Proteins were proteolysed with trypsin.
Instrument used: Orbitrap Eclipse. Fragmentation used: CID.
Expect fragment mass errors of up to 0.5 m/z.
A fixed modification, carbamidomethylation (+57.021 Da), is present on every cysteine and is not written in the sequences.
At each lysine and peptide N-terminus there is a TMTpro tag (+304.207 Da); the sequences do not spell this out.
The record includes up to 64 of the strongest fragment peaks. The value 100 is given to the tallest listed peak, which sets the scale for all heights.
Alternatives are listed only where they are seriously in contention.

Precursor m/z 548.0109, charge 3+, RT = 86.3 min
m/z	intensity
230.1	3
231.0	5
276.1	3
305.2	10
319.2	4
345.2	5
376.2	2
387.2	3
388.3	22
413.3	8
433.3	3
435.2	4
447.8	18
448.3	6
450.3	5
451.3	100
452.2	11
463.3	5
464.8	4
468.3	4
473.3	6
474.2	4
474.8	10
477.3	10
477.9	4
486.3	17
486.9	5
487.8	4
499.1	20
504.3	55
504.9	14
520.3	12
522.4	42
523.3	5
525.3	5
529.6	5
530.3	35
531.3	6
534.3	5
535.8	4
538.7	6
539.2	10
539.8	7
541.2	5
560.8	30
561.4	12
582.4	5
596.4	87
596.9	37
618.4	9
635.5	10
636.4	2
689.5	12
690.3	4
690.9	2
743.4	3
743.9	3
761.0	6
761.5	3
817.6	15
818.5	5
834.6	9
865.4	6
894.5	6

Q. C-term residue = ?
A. Lysine, written K.

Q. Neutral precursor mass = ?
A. 1641.011 Da; that is (m/z − 1.00728) times 3.

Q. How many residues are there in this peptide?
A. Peptide length = 10 residues.

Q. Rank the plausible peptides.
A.
  FNVTGALLAK (99%)

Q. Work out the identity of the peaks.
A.
  433.3 y1-H2O
  447.8 b6^2
  451.3 y1
  504.3 b7^2 or y2-H2O
  522.4 y2
  523.3 y2 iso1
  539.2 y8^2
  560.8 b8^2
  596.4 b9^2 or y9^2
  618.4 y3-NH3
  635.5 y3
  636.4 y3 iso1
  894.5 b6

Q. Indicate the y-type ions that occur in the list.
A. y1, y2, y3 and y8.

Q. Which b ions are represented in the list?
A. b6 and b8.

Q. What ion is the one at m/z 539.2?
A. The identity of the m/z 539.2 peak is y8^2: the last 8 residues (VTGALLAK), charge 2+.